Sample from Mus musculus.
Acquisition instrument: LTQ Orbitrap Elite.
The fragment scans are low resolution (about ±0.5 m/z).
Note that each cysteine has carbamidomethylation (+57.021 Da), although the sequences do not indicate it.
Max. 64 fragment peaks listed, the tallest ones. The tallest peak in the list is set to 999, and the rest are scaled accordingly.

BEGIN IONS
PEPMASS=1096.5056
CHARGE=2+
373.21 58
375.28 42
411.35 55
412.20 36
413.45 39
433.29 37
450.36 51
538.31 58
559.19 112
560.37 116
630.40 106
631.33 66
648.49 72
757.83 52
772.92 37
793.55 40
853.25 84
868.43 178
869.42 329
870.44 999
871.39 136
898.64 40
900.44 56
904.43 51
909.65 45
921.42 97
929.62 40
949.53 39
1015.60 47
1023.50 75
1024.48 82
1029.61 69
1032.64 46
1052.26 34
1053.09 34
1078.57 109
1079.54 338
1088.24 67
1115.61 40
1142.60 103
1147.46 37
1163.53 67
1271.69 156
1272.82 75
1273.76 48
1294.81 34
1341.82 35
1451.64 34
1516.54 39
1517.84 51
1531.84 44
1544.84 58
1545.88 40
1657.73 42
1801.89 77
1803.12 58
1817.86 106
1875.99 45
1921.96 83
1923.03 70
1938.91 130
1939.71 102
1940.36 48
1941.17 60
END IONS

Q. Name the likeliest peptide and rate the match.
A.
1. RPHETGGYMLECLCLGNGK - 99%

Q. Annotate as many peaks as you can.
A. b_3-H2O = 373.21, y_4 = 375.28, y_6-H2O = 630.40, y_6 = 648.49, y_13^2+ = 757.83, b_13^2+ = 772.92, b_14^2+ = 853.25, a_8 = 870.44, b_8 = 898.64, y_8-NH3 = 904.43, y_8 = 921.42, b_18^2+ = 1023.50, b_9 = 1029.61, y_9-H2O = 1032.64, b_10 = 1142.60, y_10 = 1163.53, b_11 = 1271.69, b_11 isotope = 1272.82, y_11 = 1294.81, b_13 = 1544.84, b_13 isotope = 1545.88, y_16 = 1801.89, b_15 = 1817.86, y_17-NH3 = 1921.96, y_17-NH3 isotope = 1923.03, y_17 = 1938.91